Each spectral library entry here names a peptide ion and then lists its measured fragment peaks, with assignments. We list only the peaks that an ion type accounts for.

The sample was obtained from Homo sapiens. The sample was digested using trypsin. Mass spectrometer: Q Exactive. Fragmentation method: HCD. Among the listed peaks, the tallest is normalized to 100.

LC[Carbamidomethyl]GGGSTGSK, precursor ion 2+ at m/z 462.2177
• 129.102 Th / 29 <y1-H2O>
• 130.086 Th / 10 <y1-NH3>
• 133.043 Th / 17 <immonium C(cam)>
• 147.113 Th / 16 <y1>
• 184.072 Th / 2 <internal GGS-H2O>
• 202.083 Th / 4 <internal GGS>
• 216.135 Th / 3 <y2-H2O>
• 228.099 Th / 2 <internal GST-H2O>
• 234.145 Th / 7 <y2>
• 246.107 Th / 3 <internal GST>
• 246.129 Th / 15 <a2>
• 274.122 Th / 20 <b2>
• 275.081 Th / 2 <internal C[Carbamidomethyl]GG>
• 291.167 Th / 13 <y3>
• 303.147 Th / 6 <a3>
• 392.214 Th / 9 <y4>
• 396.668 Th / 6 <y9-H2O^2>
• 397.163 Th / 5 <y9-NH3^2>
• 405.674 Th / 17 <y9^2>
• 479.247 Th / 5 <y5>
• 536.268 Th / 8 <y6>
• 593.292 Th / 14 <y7>
• 632.305 Th / 7 <y8-H2O>
• 650.311 Th / 100 <y8>
• 810.342 Th / 30 <y9>
Probability: 99%

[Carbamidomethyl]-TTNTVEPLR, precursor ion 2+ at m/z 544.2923
• 102.055 Th / 3 <immonium E>
• 131.082 Th / 65 <a1>
• 158.092 Th / 5 <y1-NH3>
• 173.128 Th / 7 <internal TV-CO>
• 175.119 Th / 28 <y1>
• 183.113 Th / 3 <internal TV-H2O>
• 183.149 Th / 4 <internal PL-CO>
• 188.101 Th / 7 <internal TN-CO>
• 198.087 Th / 10 <internal TN-H2O>
• 201.123 Th / 6 <internal TV>
• 211.144 Th / 4 <internal PL>
• 216.098 Th / 24 <internal TN>
• 227.103 Th / 2 <internal EP>
• 232.129 Th / 34 <a2>
• 242.114 Th / 25 <b2-H2O>
• 260.124 Th / 25 <b2>
• 271.176 Th / 2 <y2-NH3>
• 297.157 Th / 3 <internal NTV-H2O>
• 315.166 Th / 4 <internal NTV>
• 356.157 Th / 6 <b3-H2O>
• 368.229 Th / 18 <y3-NH3>
• 374.167 Th / 4 <b3>
• 385.256 Th / 54 <y3>
• 457.202 Th / 7 <b4-H2O>
• 475.212 Th / 4 <b4>
• 496.289 Th / 5 <y4-H2O>
• 514.299 Th / 37 <y4>
• 613.367 Th / 33 <y5>
• 696.403 Th / 3 <y6-H2O>
• 714.415 Th / 36 <y6>
• 810.447 Th / 9 <y7-H2O>
• 811.433 Th / 20 <y7-NH3>
• 828.458 Th / 100 <y7>
• 911.491 Th / 5 <y8-H2O>
• 912.486 Th / 7 <y8-NH3>
• 929.505 Th / 27 <y8>
Probability: 85%